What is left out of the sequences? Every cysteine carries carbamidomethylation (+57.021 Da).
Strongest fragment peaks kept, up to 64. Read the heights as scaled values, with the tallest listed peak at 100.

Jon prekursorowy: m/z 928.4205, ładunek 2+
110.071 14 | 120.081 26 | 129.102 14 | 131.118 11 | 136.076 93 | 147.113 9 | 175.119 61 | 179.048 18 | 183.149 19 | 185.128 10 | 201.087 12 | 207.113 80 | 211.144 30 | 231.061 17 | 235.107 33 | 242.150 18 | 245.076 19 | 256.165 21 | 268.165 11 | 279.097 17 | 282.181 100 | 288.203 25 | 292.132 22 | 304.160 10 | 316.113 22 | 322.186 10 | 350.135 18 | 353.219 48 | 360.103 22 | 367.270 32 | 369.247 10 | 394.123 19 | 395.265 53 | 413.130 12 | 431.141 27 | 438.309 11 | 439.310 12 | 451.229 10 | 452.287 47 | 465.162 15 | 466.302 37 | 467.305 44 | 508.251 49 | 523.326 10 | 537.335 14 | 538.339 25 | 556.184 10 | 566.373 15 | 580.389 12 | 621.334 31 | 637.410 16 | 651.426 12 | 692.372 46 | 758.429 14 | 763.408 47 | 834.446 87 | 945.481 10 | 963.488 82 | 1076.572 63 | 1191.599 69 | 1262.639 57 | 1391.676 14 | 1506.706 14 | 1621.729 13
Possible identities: {"AYDDEADLEAAALGFER": "99%"}
Mods: none
Error: -0.4 ppm
Matched intensity: 61%
Backbone bonds with an ion: 15 of 16
Observed mass: 1854.826 Da
Order not fixed by the main ion series: A1-Y2
Annotated peaks: 175.119: y1, 304.160: y2, 451.229: y3, 508.251: y4, 621.334: y5, 692.372: y6, 763.408: y7, 834.446: y8, 963.488: y9, 1076.572: y10, 1191.599: y11, 1262.639: y12, 1391.676: y13, 1506.706: y14, 1621.729: y15, 235.107: b2, 350.135: b3, 465.162: b4, 945.481: y9-H2O, 207.113: a2, 185.128: int. AL, 201.087: int. EA, 231.061: int. DD, 242.150: int. ALG, 245.076: int. DE, 256.165: int. AAL, 279.097: int. YD, 316.113: int. DEA, 360.103: int. DDE, 394.123: int. YDD, 431.141: int. DDEA, 120.081: imm F, 136.076: imm Y

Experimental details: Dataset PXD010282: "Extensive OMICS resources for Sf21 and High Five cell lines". Species in the dataset: Spodoptera frugiperda and Trichoplusia ni. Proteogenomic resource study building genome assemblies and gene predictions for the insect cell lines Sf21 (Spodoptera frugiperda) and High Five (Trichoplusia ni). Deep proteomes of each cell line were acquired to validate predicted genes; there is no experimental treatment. Experimental condition: strain: Sf21; material: cells; extract: tryptic peptides, high pH reversed-phase prefractionated; method: MaxQuant Andromeda peak list, HCD FTMS. enzyme=trypsin. The peak lists were processed by MaxQuant, which moves fragments of known charge to their 1+ m/z.